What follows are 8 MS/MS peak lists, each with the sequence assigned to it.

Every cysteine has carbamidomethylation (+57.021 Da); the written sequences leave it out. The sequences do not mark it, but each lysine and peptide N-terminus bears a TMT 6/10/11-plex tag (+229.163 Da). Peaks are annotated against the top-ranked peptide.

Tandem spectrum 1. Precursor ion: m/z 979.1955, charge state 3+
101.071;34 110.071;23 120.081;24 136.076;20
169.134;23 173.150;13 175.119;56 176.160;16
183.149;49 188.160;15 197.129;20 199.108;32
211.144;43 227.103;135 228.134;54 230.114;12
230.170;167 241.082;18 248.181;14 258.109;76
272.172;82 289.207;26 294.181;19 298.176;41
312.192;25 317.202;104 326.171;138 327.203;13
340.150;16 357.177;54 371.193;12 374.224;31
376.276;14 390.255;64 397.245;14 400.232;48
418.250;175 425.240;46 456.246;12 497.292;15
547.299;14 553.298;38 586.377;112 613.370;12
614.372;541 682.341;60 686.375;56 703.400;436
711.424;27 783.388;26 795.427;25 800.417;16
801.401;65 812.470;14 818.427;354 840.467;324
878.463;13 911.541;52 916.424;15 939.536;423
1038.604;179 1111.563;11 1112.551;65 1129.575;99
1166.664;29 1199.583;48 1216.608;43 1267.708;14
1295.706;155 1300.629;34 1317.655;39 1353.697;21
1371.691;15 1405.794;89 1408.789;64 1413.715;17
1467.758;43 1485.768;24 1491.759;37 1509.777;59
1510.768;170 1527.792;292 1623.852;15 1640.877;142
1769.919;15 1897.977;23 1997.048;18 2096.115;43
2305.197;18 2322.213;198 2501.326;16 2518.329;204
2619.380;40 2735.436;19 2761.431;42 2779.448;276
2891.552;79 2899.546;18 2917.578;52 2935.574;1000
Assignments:
| m/z | ion |
|---|---|
| 101.071 | imm Q |
| 120.081 | imm F |
| 169.134 | int. PV-28 |
| 175.119 | y1 |
| 183.149 | int. LP-28 |
| 197.129 | int. PV |
| 199.108 | int. TP |
| 211.144 | int. LP |
| 227.103 | int. PE |
| 228.134 | int. VQ |
| 230.114 | int. QE-28 |
| 230.170 | whole tag |
| 258.109 | int. QE |
| 272.172 | y2 |
| 289.207 | a1 |
| 294.181 | int. PVP |
| 298.176 | int. TPV |
| 312.192 | int. PLT |
| 317.202 | b1 |
| 326.171 | int. VPE |
| 327.203 | int. VVQ |
| 357.177 | int. VQE |
| 371.193 | int. QEL |
| 390.255 | a2 |
| 400.232 | y3 |
| 418.250 | b2 |
| 425.240 | int. VPEV |
| 456.246 | int. EVVQ |
| 497.292 | b3-18 |
| 553.298 | int. PEVVQ |
| 586.377 | a4 |
| 614.372 | b4 |
| 682.341 | int. PEVVQE |
| 686.375 | y5-17 |
| 703.400 | y5 |
| 711.424 | b5 |
| 800.417 | y6-18 |
| 801.401 | y6-17 |
| 812.470 | a6 |
| 818.427 | y6 |
| 840.467 | b6 |
| 911.541 | a7 |
| 916.424 | y7-17 |
| 939.536 | b7 |
| 1038.604 | b8 |
| 1111.563 | y9-18 |
| 1112.551 | y9-17 |
| 1129.575 | y9 |
| 1166.664 | b9 |
| 1199.583 | y10-17 |
| 1216.608 | y10 |
| 1267.708 | a10 |
| 1295.706 | b10 |
| 1300.629 | y11-17 |
| 1317.655 | y11 |
| 1408.789 | b11 |
| 1413.715 | y12-17 |
| 1509.777 | y13-18 |
| 1510.768 | y13-17 |
| 1527.792 | y13 |
| 1623.852 | y14-17 |
| 1640.877 | y14 |
| 1769.919 | y15 |
| 1897.977 | y16 |
| 1997.048 | y17 |
| 2096.115 | y18 |
| 2305.197 | y20-17 |
| 2322.213 | y20 |
| 2501.326 | y22-17 |
| 2518.329 | y22 |
| 2619.380 | y23 |
| 2935.574 | precursor |
Candidate: STPVPEVVQELPLTSPVDDFRQPR
Estimated probability: 0.99
PTMs: only the fixed ones | Monoisotopic mass: 2934.5654 Da | Mass error: -0.2 ppm | Share of listed intensity explained: 88% | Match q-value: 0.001 | Residues whose order the peaks leave open: P3-V4, P12-L13, P16-D18, F20-R21

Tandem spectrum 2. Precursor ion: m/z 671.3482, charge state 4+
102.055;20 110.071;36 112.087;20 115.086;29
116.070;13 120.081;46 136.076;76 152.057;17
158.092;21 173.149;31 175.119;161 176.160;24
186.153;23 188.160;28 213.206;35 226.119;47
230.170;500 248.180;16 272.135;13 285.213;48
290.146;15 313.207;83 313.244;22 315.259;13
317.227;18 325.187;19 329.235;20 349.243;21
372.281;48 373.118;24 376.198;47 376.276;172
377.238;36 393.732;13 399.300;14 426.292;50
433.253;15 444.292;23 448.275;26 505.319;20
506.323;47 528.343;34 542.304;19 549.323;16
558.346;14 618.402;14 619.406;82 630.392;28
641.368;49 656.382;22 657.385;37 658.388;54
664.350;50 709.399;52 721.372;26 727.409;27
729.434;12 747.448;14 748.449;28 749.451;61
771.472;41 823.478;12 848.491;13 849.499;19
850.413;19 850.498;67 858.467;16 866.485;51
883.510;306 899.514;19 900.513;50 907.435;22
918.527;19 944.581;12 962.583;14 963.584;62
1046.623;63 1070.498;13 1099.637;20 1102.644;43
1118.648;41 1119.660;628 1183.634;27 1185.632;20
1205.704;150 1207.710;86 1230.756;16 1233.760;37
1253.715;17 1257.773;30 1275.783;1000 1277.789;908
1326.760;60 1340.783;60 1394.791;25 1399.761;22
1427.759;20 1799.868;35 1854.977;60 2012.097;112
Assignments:
| m/z | ion |
|---|---|
| 102.055 | imm E |
| 112.087 | imm R-17 |
| 120.081 | imm F |
| 136.076 | imm Y |
| 158.092 | y1-17 |
| 175.119 | y1 |
| 230.170 | whole tag |
| 272.135 | y2-18 |
| 290.146 | y2 |
| 349.243 | a1 |
| 377.238 | b1 |
| 393.732 | y6^2+ |
| 433.253 | y7-18^2+ |
| 448.275 | b2 |
| 542.304 | y4-17 |
| 549.323 | b3 |
| 641.368 | y5-17 |
| 664.350 | b4 |
| 721.372 | b5 |
| 850.413 | b6 |
| 866.485 | y7-17 |
| 883.510 | y7 |
| 907.435 | b7 |
| 1070.498 | b8 |
| 1399.761 | a9 |
| 1427.759 | b9 |
| 1799.868 | b12 |
Candidate: FATDGEGYKPCDPQVIRDR
Estimated probability: 0.99
PTMs: only the fixed ones | Monoisotopic mass: 2681.3637 Da | Mass error: -0.0 ppm | Share of listed intensity explained: 24% | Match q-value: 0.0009 | Residues whose order the peaks leave open: P10-D12, Q14-R17

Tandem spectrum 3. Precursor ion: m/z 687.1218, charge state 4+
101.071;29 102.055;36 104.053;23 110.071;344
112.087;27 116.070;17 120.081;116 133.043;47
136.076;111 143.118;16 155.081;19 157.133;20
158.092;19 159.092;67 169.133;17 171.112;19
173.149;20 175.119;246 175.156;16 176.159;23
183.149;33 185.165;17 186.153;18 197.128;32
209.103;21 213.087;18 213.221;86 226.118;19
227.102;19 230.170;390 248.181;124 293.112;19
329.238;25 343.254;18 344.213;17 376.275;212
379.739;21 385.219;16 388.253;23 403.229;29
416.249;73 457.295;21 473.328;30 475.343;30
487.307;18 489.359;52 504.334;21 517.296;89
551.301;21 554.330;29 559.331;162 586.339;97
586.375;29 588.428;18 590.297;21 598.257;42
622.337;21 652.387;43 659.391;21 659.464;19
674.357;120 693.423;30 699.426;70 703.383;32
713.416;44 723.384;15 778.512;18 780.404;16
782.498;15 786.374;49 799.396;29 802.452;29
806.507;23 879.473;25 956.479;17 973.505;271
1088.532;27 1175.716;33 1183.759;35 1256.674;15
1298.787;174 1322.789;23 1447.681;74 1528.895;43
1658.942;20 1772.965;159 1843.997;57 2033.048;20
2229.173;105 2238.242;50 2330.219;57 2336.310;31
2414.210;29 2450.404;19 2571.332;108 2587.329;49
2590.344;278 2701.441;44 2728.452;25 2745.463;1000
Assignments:
| m/z | ion |
|---|---|
| 102.055 | imm E |
| 104.053 | imm M |
| 112.087 | imm R-17 |
| 158.092 | y1-17 |
| 159.092 | imm W |
| 175.119 | y1 |
| 230.170 | whole tag |
| 385.219 | y3-18 |
| 388.253 | a1 |
| 403.229 | y3 |
| 416.249 | b1 |
| 517.296 | b2 |
| 559.331 | y4 |
| 586.375 | int. IKD |
| 674.357 | y5 |
| 699.426 | b8^2+ |
| 713.416 | b4 |
| 782.498 | int. PVIKD |
| 786.374 | y6-17 |
| 956.479 | y8-17 |
| 973.505 | y8 |
| 1088.532 | y9 |
| 1183.759 | b6 |
| 1298.787 | b7 |
| 1447.681 | y12 |
| 1528.895 | b9 |
| 1772.965 | b11 |
| 1843.997 | b12 |
| 2033.048 | y15 |
| 2229.173 | y17 |
| 2330.219 | y18 |
| 2571.332 | b18 |
| 2745.463 | precursor |
Candidate: WTPVIKDVMEDAVEDRLDR
Estimated probability: 0.99
PTMs: only the fixed ones | Monoisotopic mass: 2744.4573 Da | Mass error: +0.3 ppm | Share of listed intensity explained: 56% | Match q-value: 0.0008 | Residues whose order the peaks leave open: P3-V4, I5-K6, V13-E14, L17-D18

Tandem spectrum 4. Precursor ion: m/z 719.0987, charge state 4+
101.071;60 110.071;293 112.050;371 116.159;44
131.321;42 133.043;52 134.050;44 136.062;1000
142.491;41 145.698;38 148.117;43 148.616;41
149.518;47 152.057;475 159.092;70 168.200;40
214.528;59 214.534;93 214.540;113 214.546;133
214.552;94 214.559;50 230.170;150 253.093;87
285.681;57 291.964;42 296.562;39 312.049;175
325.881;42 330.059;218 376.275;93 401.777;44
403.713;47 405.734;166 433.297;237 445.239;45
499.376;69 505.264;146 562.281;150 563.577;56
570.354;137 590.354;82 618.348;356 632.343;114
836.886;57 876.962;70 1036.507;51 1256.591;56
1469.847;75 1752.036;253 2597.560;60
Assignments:
| m/z | ion |
|---|---|
| 110.071 | imm H |
| 133.043 | imm C(cam) |
| 230.170 | whole tag |
| 285.681 | y3^2+ |
| 376.275 | y1 |
| 433.297 | y2 |
| 505.264 | b3 |
| 570.354 | y3 |
| 590.354 | a4 |
| 618.348 | b4 |
| 836.886 | y13^2+ |
Candidate: GSMIPNGESVHDSGAICTCTHGK
Estimated probability: 0.90
PTMs: only the fixed ones | Monoisotopic mass: 2872.3672 Da | Mass error: -0.5 ppm | Share of listed intensity explained: 26% | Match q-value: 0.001 | Residues whose order the peaks leave open: G1-M3, P5-V10, H11-T20

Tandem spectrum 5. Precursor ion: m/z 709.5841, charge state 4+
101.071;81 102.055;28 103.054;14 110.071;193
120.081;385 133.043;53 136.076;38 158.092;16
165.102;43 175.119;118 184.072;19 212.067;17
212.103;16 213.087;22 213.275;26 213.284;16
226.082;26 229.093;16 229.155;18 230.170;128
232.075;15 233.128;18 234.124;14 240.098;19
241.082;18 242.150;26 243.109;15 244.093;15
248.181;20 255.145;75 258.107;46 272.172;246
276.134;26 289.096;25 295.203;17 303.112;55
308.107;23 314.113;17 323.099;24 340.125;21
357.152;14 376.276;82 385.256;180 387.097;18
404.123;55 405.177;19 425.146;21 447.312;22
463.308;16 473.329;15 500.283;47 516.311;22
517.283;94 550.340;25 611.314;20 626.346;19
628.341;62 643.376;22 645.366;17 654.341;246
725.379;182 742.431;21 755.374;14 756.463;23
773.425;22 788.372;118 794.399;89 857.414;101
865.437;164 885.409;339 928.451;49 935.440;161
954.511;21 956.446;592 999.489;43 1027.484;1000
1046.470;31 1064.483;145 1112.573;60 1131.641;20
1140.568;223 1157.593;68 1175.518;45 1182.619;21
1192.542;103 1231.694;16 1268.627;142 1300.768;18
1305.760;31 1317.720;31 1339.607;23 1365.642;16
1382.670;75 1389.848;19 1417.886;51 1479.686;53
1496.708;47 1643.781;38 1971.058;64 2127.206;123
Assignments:
| m/z | ion |
|---|---|
| 101.071 | imm Q |
| 102.055 | imm E |
| 110.071 | imm H |
| 120.081 | imm F |
| 133.043 | imm C(cam) |
| 158.092 | y1-17 |
| 175.119 | y1 |
| 229.093 | int. NN |
| 230.170 | whole tag |
| 232.075 | int. AC |
| 240.098 | int. QE-18 |
| 242.150 | int. LQ |
| 243.109 | int. QN |
| 244.093 | int. QD |
| 255.145 | y2-17 |
| 258.107 | int. QE |
| 272.172 | y2 |
| 276.134 | int. FQ |
| 289.096 | int. CQ |
| 303.112 | int. ACA |
| 308.107 | int. FC |
| 357.152 | int. QNN |
| 385.256 | y3 |
| 404.123 | int. CQD |
| 405.177 | int. FQE |
| 500.283 | y4 |
| 517.283 | b3 |
| 611.314 | y5-17 |
| 626.346 | a4 |
| 628.341 | y5 |
| 654.341 | b4 |
| 725.379 | b5 |
| 788.372 | y6 |
| 857.414 | a6 |
| 885.409 | b6 |
| 928.451 | a7 |
| 935.440 | y7 |
| 956.446 | b7 |
| 999.489 | a8 |
| 1027.484 | b8 |
| 1046.470 | y8-18 |
| 1064.483 | y8 |
| 1112.573 | a9 |
| 1140.568 | b9 |
| 1175.518 | y9-17 |
| 1192.542 | y9 |
| 1268.627 | b10 |
| 1339.607 | y10 |
| 1365.642 | b11-17 |
| 1382.670 | b11 |
| 1479.686 | b12-17 |
| 1496.708 | b12 |
| 1643.781 | b13 |
Candidate: ASEHACAALQNNFQEFCQDLPR
Estimated probability: 0.99
PTMs: only the fixed ones | Monoisotopic mass: 2834.3067 Da | Mass error: +0.2 ppm | Share of listed intensity explained: 80% | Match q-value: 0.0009 | Residues whose order the peaks leave open: A1-E3

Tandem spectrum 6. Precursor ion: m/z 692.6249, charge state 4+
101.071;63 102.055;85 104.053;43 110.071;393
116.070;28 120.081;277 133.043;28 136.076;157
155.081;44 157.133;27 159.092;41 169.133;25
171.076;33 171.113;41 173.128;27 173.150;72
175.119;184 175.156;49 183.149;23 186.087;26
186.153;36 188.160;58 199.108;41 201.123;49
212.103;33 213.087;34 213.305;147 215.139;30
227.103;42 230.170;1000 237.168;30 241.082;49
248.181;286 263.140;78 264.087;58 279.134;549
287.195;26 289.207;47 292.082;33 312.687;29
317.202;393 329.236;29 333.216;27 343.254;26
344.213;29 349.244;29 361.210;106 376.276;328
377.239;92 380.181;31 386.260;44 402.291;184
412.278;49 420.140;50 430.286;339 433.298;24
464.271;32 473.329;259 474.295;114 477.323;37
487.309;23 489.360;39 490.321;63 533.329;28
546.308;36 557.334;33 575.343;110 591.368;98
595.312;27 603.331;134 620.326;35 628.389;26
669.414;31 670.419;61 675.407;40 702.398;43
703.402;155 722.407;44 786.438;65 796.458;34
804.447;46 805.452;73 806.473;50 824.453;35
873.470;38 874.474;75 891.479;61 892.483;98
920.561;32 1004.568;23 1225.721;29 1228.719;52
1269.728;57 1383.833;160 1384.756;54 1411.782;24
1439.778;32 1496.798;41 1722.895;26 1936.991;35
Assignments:
| m/z | ion |
|---|---|
| 102.055 | imm E |
| 104.053 | imm M |
| 120.081 | imm F |
| 230.170 | whole tag |
| 237.168 | y2^2+ |
| 349.244 | a1 |
| 376.276 | y1 |
| 377.239 | b1 |
| 464.271 | b2 |
| 473.329 | y2 |
| 595.312 | b3 |
| 1411.782 | a9 |
| 1439.778 | b9 |
| 1496.798 | b10 |
| 1722.895 | b12 |
| 1936.991 | b14 |
Candidate: FSMPGFKGEGPEVDMNLPK
Estimated probability: 0.90
PTMs: only the fixed ones | Monoisotopic mass: 2766.4693 Da | Mass error: +0.4 ppm | Share of listed intensity explained: 27% | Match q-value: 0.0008 | Residues whose order the peaks leave open: P4-E9, P11-E12, V13-D14, M15-L17

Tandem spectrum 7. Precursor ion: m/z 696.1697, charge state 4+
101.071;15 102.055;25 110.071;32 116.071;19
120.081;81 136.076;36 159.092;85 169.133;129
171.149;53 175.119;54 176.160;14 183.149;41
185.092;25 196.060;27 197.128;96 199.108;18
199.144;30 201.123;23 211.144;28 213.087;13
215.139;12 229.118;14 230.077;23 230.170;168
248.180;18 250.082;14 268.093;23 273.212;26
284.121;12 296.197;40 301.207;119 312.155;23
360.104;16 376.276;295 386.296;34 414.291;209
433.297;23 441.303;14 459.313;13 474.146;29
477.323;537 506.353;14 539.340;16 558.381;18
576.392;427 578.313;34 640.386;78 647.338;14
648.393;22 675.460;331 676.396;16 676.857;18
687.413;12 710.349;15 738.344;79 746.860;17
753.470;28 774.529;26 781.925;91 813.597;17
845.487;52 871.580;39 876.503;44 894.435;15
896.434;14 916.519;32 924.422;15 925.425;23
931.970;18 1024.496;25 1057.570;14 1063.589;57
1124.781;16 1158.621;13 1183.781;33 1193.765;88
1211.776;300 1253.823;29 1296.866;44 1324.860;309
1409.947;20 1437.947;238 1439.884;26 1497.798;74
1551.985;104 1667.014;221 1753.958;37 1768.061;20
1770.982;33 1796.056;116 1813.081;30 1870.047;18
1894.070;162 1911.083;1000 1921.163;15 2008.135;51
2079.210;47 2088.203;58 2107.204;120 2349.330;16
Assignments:
| m/z | ion |
|---|---|
| 102.055 | imm E |
| 169.133 | int. PV-28 |
| 171.149 | int. VV-28 |
| 183.149 | int. LP-28 |
| 185.092 | int. DP-28 |
| 197.128 | int. PV |
| 199.144 | int. VV |
| 201.123 | int. VT |
| 211.144 | int. LP |
| 213.087 | int. DP |
| 215.139 | int. LT |
| 230.077 | int. ND |
| 230.170 | whole tag |
| 273.212 | a1 |
| 296.197 | int. PVV |
| 301.207 | b1 |
| 312.155 | int. DPV |
| 360.104 | int. DED |
| 376.276 | y1 |
| 386.296 | a2 |
| 414.291 | b2 |
| 459.313 | y2-18 |
| 474.146 | int. NDED |
| 477.323 | y2 |
| 558.381 | y3-18 |
| 576.392 | y3 |
| 640.386 | b4 |
| 675.460 | y4 |
| 753.470 | b5 |
| 774.529 | y5 |
| 871.580 | y6 |
| 1183.781 | a7 |
| 1193.765 | b7-18 |
| 1211.776 | b7 |
| 1296.866 | a8 |
| 1324.860 | b8 |
| 1409.947 | a9 |
| 1437.947 | b9 |
| 1551.985 | b10 |
| 1667.014 | b11 |
| 1768.061 | a12 |
| 1796.056 | b12 |
| 1894.070 | b13-17 |
| 1911.083 | b13 |
| 2008.135 | b14 |
| 2079.210 | a15 |
| 2107.204 | b15 |
Candidate: ALPELTKLLNDEDPVVVTK
Estimated probability: 0.99
PTMs: only the fixed ones | Monoisotopic mass: 2780.6508 Da | Mass error: -0.4 ppm | Share of listed intensity explained: 79% | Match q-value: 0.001 | Residues whose order the peaks leave open: P3-E4, T6-K7

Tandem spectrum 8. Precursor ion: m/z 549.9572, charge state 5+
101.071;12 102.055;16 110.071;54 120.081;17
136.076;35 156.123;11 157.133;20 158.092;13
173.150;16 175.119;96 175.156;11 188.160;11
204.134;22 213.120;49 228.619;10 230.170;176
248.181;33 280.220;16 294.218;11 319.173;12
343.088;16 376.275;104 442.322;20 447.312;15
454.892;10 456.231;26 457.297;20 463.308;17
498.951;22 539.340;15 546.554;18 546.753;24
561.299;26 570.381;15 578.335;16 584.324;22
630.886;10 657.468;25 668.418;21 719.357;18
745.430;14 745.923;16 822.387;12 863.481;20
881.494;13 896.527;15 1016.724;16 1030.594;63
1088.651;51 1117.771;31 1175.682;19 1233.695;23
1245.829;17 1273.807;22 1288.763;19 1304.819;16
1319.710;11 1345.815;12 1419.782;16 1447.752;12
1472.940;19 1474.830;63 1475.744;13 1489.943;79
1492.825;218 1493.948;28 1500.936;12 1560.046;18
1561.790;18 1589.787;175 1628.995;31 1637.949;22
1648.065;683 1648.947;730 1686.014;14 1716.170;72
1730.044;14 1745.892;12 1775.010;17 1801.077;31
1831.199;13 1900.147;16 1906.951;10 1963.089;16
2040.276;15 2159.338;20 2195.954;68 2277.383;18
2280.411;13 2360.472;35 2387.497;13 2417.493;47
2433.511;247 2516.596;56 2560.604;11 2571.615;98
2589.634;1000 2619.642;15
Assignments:
| m/z | ion |
|---|---|
| 101.071 | imm Q |
| 102.055 | imm E |
| 230.170 | whole tag |
| 294.218 | b1^2+ |
| 376.275 | y1 |
| 546.554 | precursor-17^5+ |
| 546.753 | precursor-17^5+ isotope |
| 1016.724 | y5 |
| 1030.594 | b5 |
| 1117.771 | y6 |
| 1245.829 | y7 |
| 1472.940 | a7 |
| 1500.936 | b7 |
| 1628.995 | b8 |
| 1716.170 | y9 |
| 1730.044 | b9 |
| 1801.077 | b10 |
| 1831.199 | y10 |
| 1900.147 | b11 |
| 2159.338 | y13 |
Candidate: KAQEDKLQTAVLKK
Estimated probability: 0.90
PTMs: only the fixed ones | Monoisotopic mass: 2744.7502 Da | Mass error: -0.2 ppm | Share of listed intensity explained: 13% | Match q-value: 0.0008 | Residues whose order the peaks leave open: A2-E4, K6-L7, L12-K13

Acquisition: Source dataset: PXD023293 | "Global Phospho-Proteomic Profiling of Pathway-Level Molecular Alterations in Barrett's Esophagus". The specimen is from Homo sapiens. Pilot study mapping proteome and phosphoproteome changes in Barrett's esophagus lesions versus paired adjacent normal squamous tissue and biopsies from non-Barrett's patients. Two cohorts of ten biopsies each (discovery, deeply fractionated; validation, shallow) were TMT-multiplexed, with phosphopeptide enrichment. Cleaved with trypsin. Spectrometer: Q Exactive HF-X. Processing: isotope clusters collapsed and converted to charge 1; other peaks left as measured.